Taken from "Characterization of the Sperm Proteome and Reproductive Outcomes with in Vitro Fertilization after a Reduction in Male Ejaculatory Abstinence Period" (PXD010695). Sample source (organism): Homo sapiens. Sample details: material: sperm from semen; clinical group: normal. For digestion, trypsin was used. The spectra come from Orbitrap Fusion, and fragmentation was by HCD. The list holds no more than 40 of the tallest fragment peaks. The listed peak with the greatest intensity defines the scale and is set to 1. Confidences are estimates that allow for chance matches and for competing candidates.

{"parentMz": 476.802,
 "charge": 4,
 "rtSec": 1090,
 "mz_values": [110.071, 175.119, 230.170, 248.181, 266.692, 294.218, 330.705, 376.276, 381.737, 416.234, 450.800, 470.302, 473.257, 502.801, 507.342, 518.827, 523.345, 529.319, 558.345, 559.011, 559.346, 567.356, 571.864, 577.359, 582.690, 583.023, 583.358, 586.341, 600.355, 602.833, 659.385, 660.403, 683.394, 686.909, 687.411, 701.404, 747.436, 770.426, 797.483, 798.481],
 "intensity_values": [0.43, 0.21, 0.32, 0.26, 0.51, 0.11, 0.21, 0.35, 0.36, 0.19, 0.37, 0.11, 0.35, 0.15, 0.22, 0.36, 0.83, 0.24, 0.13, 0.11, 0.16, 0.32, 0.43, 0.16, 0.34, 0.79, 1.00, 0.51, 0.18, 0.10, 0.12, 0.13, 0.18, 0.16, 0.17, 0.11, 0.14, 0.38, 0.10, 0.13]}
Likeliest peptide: (+229.16)-K(+229.16)IAELETEK(+229.16)R
Estimated confidence: 99%
Modifications: a TMT 6/10/11-plex tag on the N-terminus, a TMT 6/10/11-plex tag on K1 and a TMT 6/10/11-plex tag on K9; Chemical formula: C76[13C]12H153N18[15N]3O24; Intensity explained: 29%; Cleavages seen: 6 of 9; Source protein: Axonemal dynein light intermediate polypeptide 1 (DNALI1, O14645); Location: 192-201
What each peak is: 175.12: y1 | 266.69: y2^2 | 381.74: y4^2 | 502.80: y6^2 | 659.39: y9^2 | 294.22: b1^2 | 450.80: b4^2 | 507.34: b5^2 | 571.86: b6^2 | 686.91: b8^2 | 577.36: b9^3 | 230.17: cleaved tag | 687.41: b8^2 M+1